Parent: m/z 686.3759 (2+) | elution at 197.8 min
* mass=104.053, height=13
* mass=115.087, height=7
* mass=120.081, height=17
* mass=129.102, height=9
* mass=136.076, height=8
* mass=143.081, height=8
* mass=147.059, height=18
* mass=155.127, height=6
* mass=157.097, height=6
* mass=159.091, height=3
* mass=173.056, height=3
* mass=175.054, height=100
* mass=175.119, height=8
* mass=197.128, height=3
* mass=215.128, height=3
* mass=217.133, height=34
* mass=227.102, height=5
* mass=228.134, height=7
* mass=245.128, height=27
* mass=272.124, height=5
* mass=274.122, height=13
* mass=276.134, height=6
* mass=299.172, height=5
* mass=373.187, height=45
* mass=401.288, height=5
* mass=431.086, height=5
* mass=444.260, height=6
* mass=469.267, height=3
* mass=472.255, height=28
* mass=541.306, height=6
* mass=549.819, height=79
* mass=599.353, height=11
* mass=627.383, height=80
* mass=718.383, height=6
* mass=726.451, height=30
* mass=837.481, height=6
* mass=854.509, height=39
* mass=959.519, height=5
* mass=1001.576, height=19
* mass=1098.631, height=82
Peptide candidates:
1. (+43.01)-MVPFQVPEILR, firm, 99%
Modifications: carbamylation on the N-terminus
Elemental formula: C63H102N16O16S
Precursor error: -0.6 ppm
From protein: ATP-dependent RNA helicase DHX30 (DHX30, Q7L2E3)
Protein positions: 803-813
Residues whose order the peaks leave open: P7-E8
Marked peaks:
y1 +R: 175.119
y3 +IL: 401.288
y5 +PE: 627.383
y6 +V: 726.451
y7 +Q: 854.509
y8 +F: 1001.576
y9 +P: 1098.631
y9^2: 549.819
y10^2 +V: 599.353
b1 +(+43.01)-M: 175.054
b2 +V: 274.122
y7-NH3: 837.481
y9-NH3^2: 541.306
a1: 147.059
int(VP): 197.128
int(PF-CO): 217.133
int(PE): 227.102
int(QV): 228.134
int(PF): 245.128
int(FQ): 276.134
int(PFQ): 373.187
int(VPFQ): 472.255
M immonium: 104.053
F immonium: 120.081

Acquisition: Sample: Homo sapiens. Recorded for this sample: material: cells; strain: 143B.TK- and its rho0 derivative (mixed); method: SILAC labelling, Q Exactive; silac mix: rho0 cells versus parental 143B.TK- cells. Digestion protease: trypsin. Fragmentation was carried out by HCD.